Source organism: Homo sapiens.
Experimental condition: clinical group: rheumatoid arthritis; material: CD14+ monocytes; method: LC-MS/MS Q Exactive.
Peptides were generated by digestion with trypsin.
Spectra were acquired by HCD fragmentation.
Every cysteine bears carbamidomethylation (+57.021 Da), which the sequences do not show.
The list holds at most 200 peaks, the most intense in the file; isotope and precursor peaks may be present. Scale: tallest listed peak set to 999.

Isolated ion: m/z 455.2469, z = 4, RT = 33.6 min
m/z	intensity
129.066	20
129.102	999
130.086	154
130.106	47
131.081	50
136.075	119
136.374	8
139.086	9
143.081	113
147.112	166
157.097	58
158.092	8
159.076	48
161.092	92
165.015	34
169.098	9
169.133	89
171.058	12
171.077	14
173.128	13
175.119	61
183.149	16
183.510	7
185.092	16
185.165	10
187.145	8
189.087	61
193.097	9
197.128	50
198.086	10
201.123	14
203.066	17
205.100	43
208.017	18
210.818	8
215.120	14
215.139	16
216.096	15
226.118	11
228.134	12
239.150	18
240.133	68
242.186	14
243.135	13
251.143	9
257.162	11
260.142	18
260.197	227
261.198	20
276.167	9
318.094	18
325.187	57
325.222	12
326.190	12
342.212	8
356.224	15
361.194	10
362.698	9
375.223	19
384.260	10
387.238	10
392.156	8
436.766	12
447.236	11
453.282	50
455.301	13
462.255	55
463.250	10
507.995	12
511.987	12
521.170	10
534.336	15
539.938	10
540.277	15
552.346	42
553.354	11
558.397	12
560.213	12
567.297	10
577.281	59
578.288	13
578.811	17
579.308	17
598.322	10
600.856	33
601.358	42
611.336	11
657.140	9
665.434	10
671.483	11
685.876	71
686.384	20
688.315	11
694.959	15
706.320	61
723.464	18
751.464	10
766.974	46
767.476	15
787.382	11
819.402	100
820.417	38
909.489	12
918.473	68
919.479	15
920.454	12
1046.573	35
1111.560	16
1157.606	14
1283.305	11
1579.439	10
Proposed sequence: STMKPVQKVLEDSDLK (prob. 99%)
Molecular formula: C78H136N20O27S; Matched intensity: 61%; Backbone bonds with an ion: 11 of 15; Residues the ladder does not order: S1-T2, M3-K4, P5-Q7
Interpreted peaks: y1-H2O (129.102), y1-NH3 (130.086), y1-H2O M+1 (130.106), y1 (147.112), a2 (161.092), b2-H2O (171.077), b2 (189.087), y2-H2O (242.186), y2 (260.197), y2 M+1 (261.198), internal-DSD (318.094), internal-PVQ (325.187), internal-KPV (325.222), internal-PVQ M+1 (326.190), y3 (375.223), internal-KPVQ (453.282), y4 (462.255), internal-PVQKV (552.346), internal-PVQKV M+1 (553.354), y5 (577.281), y5 M+1 (578.288), y10-H2O²⁺ (578.811), y10-NH3²⁺ (579.308), internal-PVQKVL (665.434), y12²⁺ (685.876), y6-H2O (688.315), y6 (706.320), y7 (819.402), precursor²⁺ (909.489), y8 (918.473), y8 M+1 (919.479), y9 (1046.573), y10-NH3 (1157.606)